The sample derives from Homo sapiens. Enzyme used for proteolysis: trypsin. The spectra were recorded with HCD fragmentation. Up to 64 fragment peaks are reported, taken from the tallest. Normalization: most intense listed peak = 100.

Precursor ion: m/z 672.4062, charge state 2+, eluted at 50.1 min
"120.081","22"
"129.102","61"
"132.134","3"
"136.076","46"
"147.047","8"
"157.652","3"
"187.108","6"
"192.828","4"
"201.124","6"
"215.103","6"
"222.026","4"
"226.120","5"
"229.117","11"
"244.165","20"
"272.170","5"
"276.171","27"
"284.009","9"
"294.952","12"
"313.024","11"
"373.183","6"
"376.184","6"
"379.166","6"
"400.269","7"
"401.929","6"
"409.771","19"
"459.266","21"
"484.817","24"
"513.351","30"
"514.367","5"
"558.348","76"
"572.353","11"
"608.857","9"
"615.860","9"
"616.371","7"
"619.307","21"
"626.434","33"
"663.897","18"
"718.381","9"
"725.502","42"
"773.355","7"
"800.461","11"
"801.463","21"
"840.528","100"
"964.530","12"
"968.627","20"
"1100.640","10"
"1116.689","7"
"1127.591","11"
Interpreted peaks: 244.165 -> y(2)+ +PK; 400.269 -> y(3)+ +R; 513.351 -> y(4)+ +L; 626.434 -> y(5)+ +L; 725.502 -> y(6)+ +V; 840.528 -> y(7)+ +D; 968.627 -> y(8)+ +K; 484.817 -> y(8)++; 558.348 -> y(9)++ +F; 615.860 -> y(10)++ +D; 229.117 -> b(2)+ +LD; 376.184 -> b(3)+ +F; 619.307 -> b(5)+ +KD; 718.381 -> b(6)+ +V; 1100.640 -> b(9)+ +LLR; 129.102 -> y(1)-H2O+; 201.124 -> a(2)+; 663.897 -> precursor-NH3++; 187.108 -> int. DV-CO; 215.103 -> int. DV; 276.171 -> int. FK; 120.081 -> F immonium
First choice: LDFKDVLLRPK (prob. 99%)
Molecular formula: C63H106N16O16
Calculated monoisotopic mass: 1342.7973 Da
Matched intensity: 67%